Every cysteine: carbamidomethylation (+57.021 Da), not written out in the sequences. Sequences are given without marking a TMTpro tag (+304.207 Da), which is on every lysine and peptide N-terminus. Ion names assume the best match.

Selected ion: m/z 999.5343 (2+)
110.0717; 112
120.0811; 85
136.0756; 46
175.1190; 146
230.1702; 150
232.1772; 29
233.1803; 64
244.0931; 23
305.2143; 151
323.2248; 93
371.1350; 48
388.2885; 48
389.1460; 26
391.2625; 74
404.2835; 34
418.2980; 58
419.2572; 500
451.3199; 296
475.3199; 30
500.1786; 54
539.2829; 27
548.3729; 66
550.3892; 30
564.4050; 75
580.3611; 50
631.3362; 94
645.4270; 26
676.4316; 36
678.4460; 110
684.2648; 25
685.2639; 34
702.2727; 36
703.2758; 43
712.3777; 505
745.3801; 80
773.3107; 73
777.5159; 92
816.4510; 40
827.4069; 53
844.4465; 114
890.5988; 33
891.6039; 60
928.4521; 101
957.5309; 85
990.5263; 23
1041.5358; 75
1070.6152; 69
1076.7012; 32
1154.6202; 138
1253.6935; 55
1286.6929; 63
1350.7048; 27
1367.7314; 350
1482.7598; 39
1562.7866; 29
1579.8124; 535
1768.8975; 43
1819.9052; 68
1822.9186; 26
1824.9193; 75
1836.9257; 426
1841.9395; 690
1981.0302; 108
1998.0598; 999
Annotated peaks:
1998.06 p
1579.81 y14
712.38 y6
419.26 b1
1367.73 y12
305.21 cleaved tag
175.12 y1
1154.62 y10
844.45 b5
928.45 y8
631.34 b3
120.08 imm. F
957.53 b6
745.38 b4
1041.54 y9
391.26 a1
1070.62 b7
1286.69 b9
1253.69 y11
827.41 y7
816.45 a5
1482.76 y13
539.28 int(PDNVL)
1350.70 y12-NH3
990.53 p-H2O^2+
Shortlist:
#1 NPDNVLITDFFGSVR	99%
Mods: only the fixed ones; Elemental formula: C84[13C]7H141N21[15N]2O27; Intensity explained: 57%; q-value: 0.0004; From protein: GPI-anchor transamidase (PIGK, A0A9F2W8V6); Protein positions: 296-310; Protein's organism: Python bivittatus; Neutral mass: 1997.054 Da

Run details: The sample was prepared from Python bivittatus. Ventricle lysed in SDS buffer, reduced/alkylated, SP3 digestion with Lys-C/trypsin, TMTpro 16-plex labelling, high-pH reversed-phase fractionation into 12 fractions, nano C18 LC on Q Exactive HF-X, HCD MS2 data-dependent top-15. Experimental condition: material: heart ventricle tissue; mixed: pooled feeding timepoints (TMT multiplex). Protease: trypsin. The data come from Q Exactive HF-X. Multiply charged fragments may be listed at their singly charged m/z, since the data were charge-deconvoluted.